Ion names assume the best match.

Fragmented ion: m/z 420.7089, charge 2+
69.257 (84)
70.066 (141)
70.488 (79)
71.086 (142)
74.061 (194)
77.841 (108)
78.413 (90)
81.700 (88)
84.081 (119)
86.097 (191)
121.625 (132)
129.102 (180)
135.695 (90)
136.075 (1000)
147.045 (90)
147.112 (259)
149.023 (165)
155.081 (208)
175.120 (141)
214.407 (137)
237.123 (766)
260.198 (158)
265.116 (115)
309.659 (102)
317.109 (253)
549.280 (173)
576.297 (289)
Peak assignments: 147.11 is y1; 260.20 is y2; 576.30 is y5; 265.12 is b2; 129.10 is y1-18; 74.06 is a1; 237.12 is a2; 317.11 is internal SND; 84.08 is K-17 immonium; 86.10 is L/I immonium; 136.08 is Y immonium
Putative peptide: TYSNDLK, favoured, 80%
Observed mass: 839.403 Da

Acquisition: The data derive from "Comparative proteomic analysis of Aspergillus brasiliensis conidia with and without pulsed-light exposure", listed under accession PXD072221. Sample organism: Aspergillus brasiliensis CBS 101740. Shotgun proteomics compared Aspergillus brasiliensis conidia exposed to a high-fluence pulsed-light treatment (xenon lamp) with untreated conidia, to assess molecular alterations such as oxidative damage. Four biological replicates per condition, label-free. Recorded for this sample: strain: CBS 101740; material: conidia; treatment: pulsed light; dose: 1.24 J/cm2. Proteolytic enzyme: trypsin. The instrument used was Q Exactive HF.